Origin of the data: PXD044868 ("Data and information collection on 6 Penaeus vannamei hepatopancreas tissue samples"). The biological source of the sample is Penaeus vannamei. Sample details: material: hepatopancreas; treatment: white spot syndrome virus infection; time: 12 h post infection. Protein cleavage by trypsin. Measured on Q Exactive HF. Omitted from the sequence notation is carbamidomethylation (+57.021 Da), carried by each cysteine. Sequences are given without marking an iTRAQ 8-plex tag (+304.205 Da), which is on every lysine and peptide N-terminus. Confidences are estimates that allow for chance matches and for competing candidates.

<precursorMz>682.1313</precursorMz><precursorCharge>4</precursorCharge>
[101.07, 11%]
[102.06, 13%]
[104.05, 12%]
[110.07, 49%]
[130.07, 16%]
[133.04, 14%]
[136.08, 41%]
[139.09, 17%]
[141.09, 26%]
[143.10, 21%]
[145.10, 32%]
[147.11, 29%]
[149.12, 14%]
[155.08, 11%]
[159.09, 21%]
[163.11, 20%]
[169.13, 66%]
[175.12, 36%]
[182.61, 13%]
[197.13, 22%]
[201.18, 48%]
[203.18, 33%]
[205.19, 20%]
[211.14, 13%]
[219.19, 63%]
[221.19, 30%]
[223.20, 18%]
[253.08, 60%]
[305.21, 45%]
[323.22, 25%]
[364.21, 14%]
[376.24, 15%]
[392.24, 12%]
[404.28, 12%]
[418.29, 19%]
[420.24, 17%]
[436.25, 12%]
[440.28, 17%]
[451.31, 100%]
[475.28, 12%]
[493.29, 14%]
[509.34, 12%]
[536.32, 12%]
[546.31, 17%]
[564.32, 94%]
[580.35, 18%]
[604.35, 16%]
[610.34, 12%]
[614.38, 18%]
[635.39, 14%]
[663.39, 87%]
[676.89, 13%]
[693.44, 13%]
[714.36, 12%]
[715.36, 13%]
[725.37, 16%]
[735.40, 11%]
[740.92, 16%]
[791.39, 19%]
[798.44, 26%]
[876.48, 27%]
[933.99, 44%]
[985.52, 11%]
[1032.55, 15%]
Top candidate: STAVPVN(+0.98)GVDQLQDFELKR
Est. probability: 95%
Molecular formula: C106[13C]14H197N31[15N]2O38
Monoisotopic mass: 2724.4908 Da
Mass error: +2.0 ppm
Share of listed intensity explained: 28%
Backbone bonds with an ion: 10 of 18
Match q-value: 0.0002
Source protein: Putative cadherin-23-like (C7M84_004532, A0A3R7QF57)
Location: 170-188
Observed mass: 2724.496 Da
Fragment matches: y1 175.12, y8^2 676.89, y9^2 740.92, y10^2 798.44, y12^2 876.48, y13^2 933.99, b1 392.24, b2 493.29, b3 564.32, b4 663.39, b2-H2O 475.28, b3-H2O 546.31, a3 536.32, a4 635.39, imm(Q) 101.07, imm(E) 102.06